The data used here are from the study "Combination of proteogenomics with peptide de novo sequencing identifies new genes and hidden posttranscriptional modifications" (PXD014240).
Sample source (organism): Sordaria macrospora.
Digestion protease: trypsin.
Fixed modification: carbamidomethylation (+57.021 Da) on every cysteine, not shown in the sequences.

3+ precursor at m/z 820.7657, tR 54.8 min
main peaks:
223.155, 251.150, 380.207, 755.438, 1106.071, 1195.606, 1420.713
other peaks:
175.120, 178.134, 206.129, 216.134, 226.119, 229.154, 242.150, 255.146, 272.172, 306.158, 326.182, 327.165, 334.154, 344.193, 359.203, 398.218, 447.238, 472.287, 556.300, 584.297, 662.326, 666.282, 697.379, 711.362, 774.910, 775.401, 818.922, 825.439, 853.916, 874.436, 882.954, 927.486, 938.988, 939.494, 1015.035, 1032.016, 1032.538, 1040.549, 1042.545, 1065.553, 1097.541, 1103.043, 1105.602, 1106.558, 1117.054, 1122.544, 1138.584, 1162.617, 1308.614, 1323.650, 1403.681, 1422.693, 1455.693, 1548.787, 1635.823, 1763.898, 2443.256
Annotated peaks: 175.120: y1 +R | 272.172: y2 +P | 359.203: y3 +S | 472.287: y4 +L | 755.438: y7 +PSV | 927.486: y9 +GD | 1138.584: y11 +PN | 1195.606: y12 +G | 1323.650: y13 +Q | 662.326: y13^2+ | 1420.713: y14 +P | 1548.787: y15 +K | 774.910: y15^2+ | 1635.823: y16 +S | 1763.898: y17 +Q | 938.988: y18^2+ +L | 251.150: b2 +HI | 398.218: b3 +F | 584.297: b4 +W | 697.379: b5 +L | 825.439: b6 +Q | 1040.549: b8 +SK | 255.146: y2-NH3 | 1403.681: y14-NH3 | 380.207: b3-H2O | 1042.545: b19-H2O^2+ | 223.155: a2 | 556.300: a4 | 216.134: internal-SK | 226.119: internal-PQ | 242.150: internal-LQ | 306.158: internal-FW-CO | 326.182: internal-QSK-H2O | 334.154: internal-FW | 344.193: internal-QSK | 447.238: internal-IFW
Sequences that fit:
#1 HIFWLQSKPQGPNGDPSVLSPR (confidence 0.99)
Mods: none
Elemental formula: C112H170N32O31
Theoretical neutral mass: 2459.2710 Da
Precursor mass error: +1.7 ppm
Bonds covered: 16 of 21
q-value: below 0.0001
From protein: Pru domain-containing protein (SMACR_05728, A0A8S8ZEJ6)